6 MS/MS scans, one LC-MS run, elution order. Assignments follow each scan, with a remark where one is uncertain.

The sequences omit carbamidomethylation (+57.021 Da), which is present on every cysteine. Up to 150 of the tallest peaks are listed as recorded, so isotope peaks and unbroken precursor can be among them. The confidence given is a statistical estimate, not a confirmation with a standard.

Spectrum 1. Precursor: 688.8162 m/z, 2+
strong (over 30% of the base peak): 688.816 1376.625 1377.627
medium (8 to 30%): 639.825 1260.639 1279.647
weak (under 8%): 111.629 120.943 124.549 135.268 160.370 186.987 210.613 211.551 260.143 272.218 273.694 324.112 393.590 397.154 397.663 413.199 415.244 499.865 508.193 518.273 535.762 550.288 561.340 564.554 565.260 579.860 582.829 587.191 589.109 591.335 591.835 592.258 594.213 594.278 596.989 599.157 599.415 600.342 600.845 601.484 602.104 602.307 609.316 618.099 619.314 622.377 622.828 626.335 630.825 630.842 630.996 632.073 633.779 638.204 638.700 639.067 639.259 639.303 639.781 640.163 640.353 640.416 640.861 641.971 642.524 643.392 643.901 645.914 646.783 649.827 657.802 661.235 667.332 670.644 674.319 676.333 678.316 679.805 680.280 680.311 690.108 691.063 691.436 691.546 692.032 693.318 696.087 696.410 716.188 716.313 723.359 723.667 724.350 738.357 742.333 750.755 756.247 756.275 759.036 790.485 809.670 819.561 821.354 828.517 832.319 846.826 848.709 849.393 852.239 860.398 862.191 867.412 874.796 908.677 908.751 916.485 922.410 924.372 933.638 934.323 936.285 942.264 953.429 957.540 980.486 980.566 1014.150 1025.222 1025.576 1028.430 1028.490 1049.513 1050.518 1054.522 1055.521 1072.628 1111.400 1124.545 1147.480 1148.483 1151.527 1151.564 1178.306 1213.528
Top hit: KTSLETSNS(+79.97)TTK
Assignment confidence: outside chance
Other candidates: KTSLETS(+79.97)NSTTK [outside chance]; KTSLETSNSTT(+79.97)K [outside chance]; KTSLETSNST(+79.97)TK [outside chance]
Same sequence; the site is what is uncertain.
Observed mass: 1375.618 Da
Assigned peaks for the leading candidate:
m/z 619.31: y6-H3PO4
m/z 639.83: prec-H3PO4 2+
m/z 679.81: prec-H2O 2+
m/z 680.31: prec-H2O 2+ M+1
m/z 688.82: prec 2+
m/z 849.39: y8-H3PO4
m/z 1028.43: b9
m/z 1049.51: y10-H3PO4
m/z 1050.52: y10-H3PO4 M+1
m/z 1147.48: y10
m/z 1148.48: y10 M+1
m/z 1376.63: prec
m/z 1377.63: prec M+1

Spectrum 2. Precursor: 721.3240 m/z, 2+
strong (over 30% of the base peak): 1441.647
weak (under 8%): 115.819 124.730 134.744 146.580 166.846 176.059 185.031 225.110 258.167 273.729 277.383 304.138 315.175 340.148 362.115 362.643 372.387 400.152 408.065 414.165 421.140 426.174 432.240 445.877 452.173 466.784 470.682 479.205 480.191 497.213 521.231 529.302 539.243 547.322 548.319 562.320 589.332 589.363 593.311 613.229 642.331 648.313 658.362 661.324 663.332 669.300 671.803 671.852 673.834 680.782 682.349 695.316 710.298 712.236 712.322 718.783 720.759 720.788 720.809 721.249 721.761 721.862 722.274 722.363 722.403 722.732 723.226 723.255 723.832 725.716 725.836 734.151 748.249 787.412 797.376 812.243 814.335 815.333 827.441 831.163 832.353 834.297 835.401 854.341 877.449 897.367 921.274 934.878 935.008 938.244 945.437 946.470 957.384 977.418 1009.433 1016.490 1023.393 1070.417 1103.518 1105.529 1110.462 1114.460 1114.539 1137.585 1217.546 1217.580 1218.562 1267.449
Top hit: SHNSALY(+79.97)SQVQK
Assignment confidence: probable
Observed mass: 1440.633 Da
Assigned peaks:
m/z 426.17: b4
m/z 470.68: b8 2+
m/z 479.21: b5-H2O
m/z 480.19: b5-NH3
m/z 497.21: b5
m/z 589.33: y5
m/z 669.30: y11-NH3 2+
m/z 712.32: prec-H2O 2+
m/z 814.34: y6-H2O
m/z 815.33: y6-NH3
m/z 832.35: y6
m/z 945.44: y7
m/z 1016.49: y8
m/z 1103.52: y9
m/z 1217.55: y10
m/z 1441.65: prec

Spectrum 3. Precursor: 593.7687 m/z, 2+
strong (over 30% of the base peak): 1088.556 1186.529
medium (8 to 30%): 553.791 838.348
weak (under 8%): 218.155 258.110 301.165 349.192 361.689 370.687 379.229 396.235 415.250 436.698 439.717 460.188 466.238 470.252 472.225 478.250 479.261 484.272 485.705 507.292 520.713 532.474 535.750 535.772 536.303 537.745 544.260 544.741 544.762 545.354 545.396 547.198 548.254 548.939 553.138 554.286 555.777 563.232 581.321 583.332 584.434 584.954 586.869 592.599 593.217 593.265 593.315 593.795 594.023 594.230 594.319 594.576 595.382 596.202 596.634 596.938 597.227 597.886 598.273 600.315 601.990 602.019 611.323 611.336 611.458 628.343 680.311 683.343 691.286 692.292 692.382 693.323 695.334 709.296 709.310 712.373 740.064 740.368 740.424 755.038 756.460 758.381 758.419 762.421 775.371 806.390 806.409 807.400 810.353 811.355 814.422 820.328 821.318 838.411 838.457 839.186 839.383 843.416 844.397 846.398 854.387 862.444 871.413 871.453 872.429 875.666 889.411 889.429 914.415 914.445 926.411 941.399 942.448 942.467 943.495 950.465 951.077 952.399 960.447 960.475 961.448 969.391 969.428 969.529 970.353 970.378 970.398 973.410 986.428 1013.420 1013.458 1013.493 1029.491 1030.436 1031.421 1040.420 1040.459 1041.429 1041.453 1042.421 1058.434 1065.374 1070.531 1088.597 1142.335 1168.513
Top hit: RGS(+79.97)LSQEMAK
Assignment confidence: favoured
Other candidates: RGSLS(+79.97)QEMAK [outside chance]
Same sequence; the site is what is uncertain.
Observed mass: 1185.523 Da
Assigned peaks for the leading candidate:
m/z 218.16: y2
m/z 349.19: y3
m/z 370.69: b7-H3PO4 2+
m/z 396.24: b4-H3PO4
m/z 520.71: b9 2+
m/z 563.23: b5-H2O
m/z 611.32: b6-H3PO4
m/z 691.29: b6-H2O
m/z 693.32: y6
m/z 709.30: b6
m/z 740.37: b7-H3PO4
m/z 806.41: y7
m/z 810.35: a7
m/z 820.33: b7-H2O
m/z 821.32: b7-NH3
m/z 838.35: b7
m/z 871.41: b8-H3PO4
m/z 941.40: a8
m/z 942.45: b9-H3PO4
m/z 969.39: b8
m/z 973.41: y8
m/z 1013.42: y9-NH3
m/z 1030.44: y9
m/z 1040.42: b9
m/z 1041.43: b9 M+1
m/z 1186.53: prec

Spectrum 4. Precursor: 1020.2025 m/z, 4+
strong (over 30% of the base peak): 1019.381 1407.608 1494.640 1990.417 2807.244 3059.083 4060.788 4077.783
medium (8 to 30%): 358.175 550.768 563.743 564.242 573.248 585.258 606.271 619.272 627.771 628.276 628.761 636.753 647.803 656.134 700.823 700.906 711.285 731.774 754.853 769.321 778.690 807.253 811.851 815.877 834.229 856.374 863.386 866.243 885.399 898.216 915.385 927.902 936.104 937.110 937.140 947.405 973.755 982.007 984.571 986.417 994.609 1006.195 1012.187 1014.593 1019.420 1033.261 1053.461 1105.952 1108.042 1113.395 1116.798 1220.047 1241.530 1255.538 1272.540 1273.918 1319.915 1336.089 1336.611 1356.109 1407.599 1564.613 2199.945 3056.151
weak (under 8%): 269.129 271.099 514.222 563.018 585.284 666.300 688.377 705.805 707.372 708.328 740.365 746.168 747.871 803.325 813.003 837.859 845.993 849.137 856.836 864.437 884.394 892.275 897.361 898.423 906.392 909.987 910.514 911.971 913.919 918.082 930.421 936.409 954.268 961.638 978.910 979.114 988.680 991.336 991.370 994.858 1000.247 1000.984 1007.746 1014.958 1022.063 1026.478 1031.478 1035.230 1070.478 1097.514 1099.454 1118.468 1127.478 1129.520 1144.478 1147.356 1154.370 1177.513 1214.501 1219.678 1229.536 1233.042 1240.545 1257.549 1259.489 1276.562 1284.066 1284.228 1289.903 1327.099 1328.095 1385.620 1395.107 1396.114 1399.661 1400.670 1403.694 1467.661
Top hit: NVQQDNSEAGTQPQVQTDAQQTSQSPPSPELT(+79.97)SEENK
Assignment confidence: favoured
Other candidates: NVQQDNSEAGTQPQVQTDAQQTSQSPPS(+79.97)PELTSEENK [outside chance]; NVQQDNSEAGTQPQVQTDAQQTSQSPPSPELTS(+79.97)EENK [outside chance]
Same sequence; the site is what is uncertain.
Observed mass: 4076.781 Da
Assigned peaks for the leading candidate:
m/z 563.74: y9 2+
m/z 564.24: y9 2+ M+1
m/z 585.26: b5
m/z 606.27: y5
m/z 769.32: b7-NH3
m/z 803.33: y14-NH3 2+
m/z 811.85: y14 2+
m/z 897.36: b8-H2O
m/z 915.39: b8
m/z 986.42: b9
m/z 1118.47: y20-NH3 2+
m/z 1127.48: b11-NH3
m/z 1144.48: b11
m/z 1177.51: y21 2+
m/z 1233.04: y22-NH3 2+
m/z 1241.53: y22 2+
m/z 1255.54: b12-NH3
m/z 1272.54: b12
m/z 1395.11: y25-NH3 2+
m/z 1407.61: y12
m/z 1467.66: y26 2+
m/z 1494.64: y13
m/z 4077.78: prec

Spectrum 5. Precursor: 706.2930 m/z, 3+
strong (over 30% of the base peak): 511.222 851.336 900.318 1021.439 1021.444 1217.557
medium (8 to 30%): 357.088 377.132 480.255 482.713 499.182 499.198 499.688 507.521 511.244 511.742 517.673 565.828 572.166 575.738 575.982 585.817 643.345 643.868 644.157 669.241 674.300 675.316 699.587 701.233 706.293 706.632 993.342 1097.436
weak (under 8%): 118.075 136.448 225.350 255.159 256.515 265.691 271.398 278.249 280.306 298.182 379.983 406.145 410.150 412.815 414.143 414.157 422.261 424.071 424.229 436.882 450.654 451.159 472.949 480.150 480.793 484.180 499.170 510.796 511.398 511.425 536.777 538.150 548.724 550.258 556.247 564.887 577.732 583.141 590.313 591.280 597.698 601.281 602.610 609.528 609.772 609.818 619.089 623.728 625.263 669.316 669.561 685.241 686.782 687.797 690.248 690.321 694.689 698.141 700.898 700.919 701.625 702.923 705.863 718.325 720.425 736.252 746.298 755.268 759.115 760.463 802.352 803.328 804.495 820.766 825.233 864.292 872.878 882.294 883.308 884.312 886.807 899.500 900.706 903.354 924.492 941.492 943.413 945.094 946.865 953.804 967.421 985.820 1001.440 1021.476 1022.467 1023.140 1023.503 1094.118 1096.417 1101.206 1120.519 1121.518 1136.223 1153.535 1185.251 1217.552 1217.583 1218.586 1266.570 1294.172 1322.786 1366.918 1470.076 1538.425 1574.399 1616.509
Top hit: RSDSAS(+79.97)SEPVGIY(+79.97)QGFEK
Assignment confidence: uncertain
Other candidates: RSDS(+79.97)ASSEPVGIY(+79.97)QGFEK [outside chance]; RSDSASS(+79.97)EPVGIY(+79.97)QGFEK [outside chance]; RS(+79.97)DSASSEPVGIY(+79.97)QGFEK [outside chance]
Same sequence; the site is what is uncertain.
Observed mass: 2115.857 Da
Assigned peaks for the leading candidate:
m/z 377.13: b7-H2O 2+
m/z 414.14: int GIY(+79.97)
m/z 450.65: b8 2+
m/z 480.26: y4
m/z 482.71: y7 2+
m/z 499.18: b9 2+
m/z 511.22: y8 2+
m/z 548.72: b10 2+
m/z 591.28: y5-NH3
m/z 625.26: b12-NH3 2+
m/z 706.29: prec 3+
m/z 706.63: prec 3+ M+1
m/z 851.34: y6
m/z 882.29: b8-H2O
m/z 900.32: b8
m/z 1021.44: y8
m/z 1096.42: b10
m/z 1120.52: y9
m/z 1217.56: y10

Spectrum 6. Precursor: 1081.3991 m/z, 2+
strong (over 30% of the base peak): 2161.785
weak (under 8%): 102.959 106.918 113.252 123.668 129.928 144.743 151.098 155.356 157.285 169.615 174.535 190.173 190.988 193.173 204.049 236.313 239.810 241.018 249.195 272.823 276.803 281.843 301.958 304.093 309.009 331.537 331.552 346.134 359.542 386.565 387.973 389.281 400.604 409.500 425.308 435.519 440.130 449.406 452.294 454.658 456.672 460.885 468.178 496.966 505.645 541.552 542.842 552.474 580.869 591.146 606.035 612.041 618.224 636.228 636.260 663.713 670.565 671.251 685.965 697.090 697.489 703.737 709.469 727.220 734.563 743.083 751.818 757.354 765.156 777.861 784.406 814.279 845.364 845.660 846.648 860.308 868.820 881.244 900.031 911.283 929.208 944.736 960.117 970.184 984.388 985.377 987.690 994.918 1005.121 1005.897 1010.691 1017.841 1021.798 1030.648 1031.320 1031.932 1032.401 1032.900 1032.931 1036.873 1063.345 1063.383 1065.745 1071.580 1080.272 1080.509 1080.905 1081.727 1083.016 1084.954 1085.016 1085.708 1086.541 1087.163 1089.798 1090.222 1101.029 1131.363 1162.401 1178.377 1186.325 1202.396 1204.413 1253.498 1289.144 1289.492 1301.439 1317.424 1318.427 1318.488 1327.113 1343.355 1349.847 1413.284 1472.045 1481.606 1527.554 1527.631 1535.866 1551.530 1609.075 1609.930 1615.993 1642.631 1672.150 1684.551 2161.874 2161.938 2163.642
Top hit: AMMSQSGHEY(+79.97)DPINY(+79.97)MK
Assignment confidence: uncertain
Other candidates: AMMS(+79.97)QSGHEYDPINY(+79.97)MK [outside chance]; AMMSQS(+79.97)GHEYDPINY(+79.97)MK [outside chance]
Same sequence; the site is what is uncertain.
Observed mass: 2160.784 Da
Assigned peaks for the leading candidate:
m/z 636.26: b6
m/z 845.36: y6
m/z 1032.40: prec-H3PO4 2+
m/z 1032.90: prec-H3PO4 2+ M+1
m/z 1036.87: y16-H2O 2+
m/z 1202.40: b10
m/z 1317.42: b11
m/z 1318.43: b11 M+1
m/z 1527.55: b13
m/z 2161.79: prec

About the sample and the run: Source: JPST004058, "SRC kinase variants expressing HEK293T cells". Species sampled: Homo sapiens. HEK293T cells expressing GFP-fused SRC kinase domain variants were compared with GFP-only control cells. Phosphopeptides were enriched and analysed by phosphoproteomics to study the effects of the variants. Experimental condition: strain: HEK293T; material: cell lysate; extract: TiO2 phosphopeptide enrichment. Proteolytic enzyme: trypsin.